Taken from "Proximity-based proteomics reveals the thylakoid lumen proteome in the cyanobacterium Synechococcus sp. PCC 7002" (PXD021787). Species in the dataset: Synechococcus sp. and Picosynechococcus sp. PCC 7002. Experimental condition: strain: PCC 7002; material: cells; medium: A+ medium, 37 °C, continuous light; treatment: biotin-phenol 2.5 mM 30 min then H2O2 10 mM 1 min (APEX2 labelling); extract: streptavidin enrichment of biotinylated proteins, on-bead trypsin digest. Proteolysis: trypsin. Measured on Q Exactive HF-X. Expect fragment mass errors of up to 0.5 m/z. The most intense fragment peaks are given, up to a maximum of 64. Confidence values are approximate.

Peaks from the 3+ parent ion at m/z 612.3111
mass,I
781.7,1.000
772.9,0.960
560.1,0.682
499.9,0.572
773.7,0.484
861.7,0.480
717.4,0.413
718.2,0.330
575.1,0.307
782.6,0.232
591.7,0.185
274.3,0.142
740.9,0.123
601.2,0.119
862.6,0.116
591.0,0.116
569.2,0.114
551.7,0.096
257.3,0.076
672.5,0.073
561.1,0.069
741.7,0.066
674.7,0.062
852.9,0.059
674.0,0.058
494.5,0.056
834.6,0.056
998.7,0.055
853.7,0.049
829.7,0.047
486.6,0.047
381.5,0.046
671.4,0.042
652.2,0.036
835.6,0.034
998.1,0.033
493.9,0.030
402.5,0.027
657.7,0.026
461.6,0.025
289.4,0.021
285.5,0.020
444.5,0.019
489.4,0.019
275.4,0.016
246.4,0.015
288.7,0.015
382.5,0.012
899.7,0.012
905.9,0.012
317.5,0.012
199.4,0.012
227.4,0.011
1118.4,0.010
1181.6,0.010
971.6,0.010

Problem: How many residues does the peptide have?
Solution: The peptide has 15 residues.

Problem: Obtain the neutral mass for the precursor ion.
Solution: Take the m/z, subtract 1.00728, multiply what remains by 3, and you get 1833.911 Da.

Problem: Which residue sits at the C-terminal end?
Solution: The residue is lysine (K).

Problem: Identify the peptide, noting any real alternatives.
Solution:
1) IC(+57.02)QSLDFHNLIISM(+15.99)K [99%]

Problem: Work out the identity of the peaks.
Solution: {"274.3": "b(2)", "486.6": "y(8)++", "551.7": "y(9)-NH3++", "560.1": "y(9)++", "575.1": "y(14)+++", "671.4": "b(11)++", "674.0": "y(11)++", "717.4": "b(6) or y(12)++", "781.7": "y(13)++", "834.6": "y(7)", "835.6": "y(7) M+1", "861.7": "y(14)++", "971.6": "y(8)"}

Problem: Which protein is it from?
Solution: 4-hydroxy-3-methylbut-2-en-1-yl diphosphate synthase (ferredoxin) (ispG, B1XHZ7, Picosynechococcus sp.), residues 205 to 219.

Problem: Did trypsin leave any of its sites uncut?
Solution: Zero missed sites.